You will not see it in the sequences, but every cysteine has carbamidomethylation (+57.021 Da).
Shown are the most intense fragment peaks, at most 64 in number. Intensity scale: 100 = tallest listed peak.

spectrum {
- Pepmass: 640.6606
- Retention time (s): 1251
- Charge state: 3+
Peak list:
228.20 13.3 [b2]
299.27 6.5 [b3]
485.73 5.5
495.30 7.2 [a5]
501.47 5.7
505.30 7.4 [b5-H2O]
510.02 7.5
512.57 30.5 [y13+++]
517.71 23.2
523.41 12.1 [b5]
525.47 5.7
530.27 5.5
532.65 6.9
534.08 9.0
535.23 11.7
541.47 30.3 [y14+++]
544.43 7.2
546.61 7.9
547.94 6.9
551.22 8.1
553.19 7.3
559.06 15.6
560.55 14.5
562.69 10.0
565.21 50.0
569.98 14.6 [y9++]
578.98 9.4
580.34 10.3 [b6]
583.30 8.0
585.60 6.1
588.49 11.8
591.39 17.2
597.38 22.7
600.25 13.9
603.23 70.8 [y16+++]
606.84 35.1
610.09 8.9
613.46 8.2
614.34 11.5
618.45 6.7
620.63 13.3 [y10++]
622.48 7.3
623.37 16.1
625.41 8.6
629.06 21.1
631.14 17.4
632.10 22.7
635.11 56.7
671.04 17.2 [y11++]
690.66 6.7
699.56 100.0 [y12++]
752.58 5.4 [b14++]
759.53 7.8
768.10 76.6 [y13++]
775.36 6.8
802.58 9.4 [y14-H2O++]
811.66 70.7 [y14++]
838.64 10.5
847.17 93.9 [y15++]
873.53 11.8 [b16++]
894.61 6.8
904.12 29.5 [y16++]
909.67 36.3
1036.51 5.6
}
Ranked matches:
- LNASHGTTAHREEVIER - secure, 99%
Modified residues: none; Calculated mass: 1918.9609 Da; Matched intensity: 51%; Precursor neutral mass: 1918.960 Da

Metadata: Proteins were cut into peptides with trypsin. Data were collected on Orbitrap Fusion Lumos. The fragment scans are low resolution (about ±0.5 m/z).